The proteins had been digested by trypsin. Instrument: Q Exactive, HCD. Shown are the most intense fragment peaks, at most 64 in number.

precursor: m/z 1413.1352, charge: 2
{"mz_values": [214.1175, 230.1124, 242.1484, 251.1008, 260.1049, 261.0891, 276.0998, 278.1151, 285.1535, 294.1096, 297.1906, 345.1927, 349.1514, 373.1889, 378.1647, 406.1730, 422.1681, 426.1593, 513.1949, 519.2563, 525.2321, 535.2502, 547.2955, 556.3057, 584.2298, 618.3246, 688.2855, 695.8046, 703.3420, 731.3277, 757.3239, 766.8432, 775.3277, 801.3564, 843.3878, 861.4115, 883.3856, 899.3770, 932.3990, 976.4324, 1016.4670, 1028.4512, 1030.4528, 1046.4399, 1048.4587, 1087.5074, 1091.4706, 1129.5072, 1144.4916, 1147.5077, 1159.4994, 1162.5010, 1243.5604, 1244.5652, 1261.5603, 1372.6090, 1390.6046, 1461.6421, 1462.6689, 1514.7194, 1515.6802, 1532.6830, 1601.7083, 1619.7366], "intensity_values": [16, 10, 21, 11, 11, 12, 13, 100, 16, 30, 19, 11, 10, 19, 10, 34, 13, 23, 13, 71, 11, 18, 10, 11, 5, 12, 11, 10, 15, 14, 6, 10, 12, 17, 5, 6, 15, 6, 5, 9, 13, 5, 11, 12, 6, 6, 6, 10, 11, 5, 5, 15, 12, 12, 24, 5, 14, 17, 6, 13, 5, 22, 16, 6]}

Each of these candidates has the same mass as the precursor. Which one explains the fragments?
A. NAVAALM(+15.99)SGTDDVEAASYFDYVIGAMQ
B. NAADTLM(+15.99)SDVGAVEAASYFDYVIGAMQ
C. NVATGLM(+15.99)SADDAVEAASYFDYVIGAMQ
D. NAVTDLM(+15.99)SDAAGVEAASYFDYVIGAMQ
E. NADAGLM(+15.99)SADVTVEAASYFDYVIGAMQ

Answer: C
The b and y ion matches total 12 for A, 12 for B, 17 for C, 12 for D and 11 for E.

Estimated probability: 99%
Assigned peaks: 278.1151: y2+; 519.2563: y5+; 406.1730: y4+; 1261.5603: b13+; 1532.6830: b16+; 242.1484: int. IGA; 373.1889: int. IGAM; 1461.6421: b15+; 214.1175: b2+; 1601.7083: b17-H2O+; 285.1535: b3+; 1162.5010: b12+; 703.3420: b7+; 1390.6046: b14+; 513.1949: int. SYFD; 1244.5652: b13-H2O+ isotope; 618.3246: y6+; 261.0891: y2-NH3+; 1243.5604: b13-H2O+; 1144.4916: b12-H2O+; 525.2321: int. FDYV; 260.1049: y2-H2O+; 556.3057: b6+; 251.1008: int. SY; 349.1514: y3+; 230.1124: int. ATG; 378.1647: int. DYV; 976.4324: b10+; 861.4115: b9+; 1091.4706: b11+; 1372.6090: b14-H2O+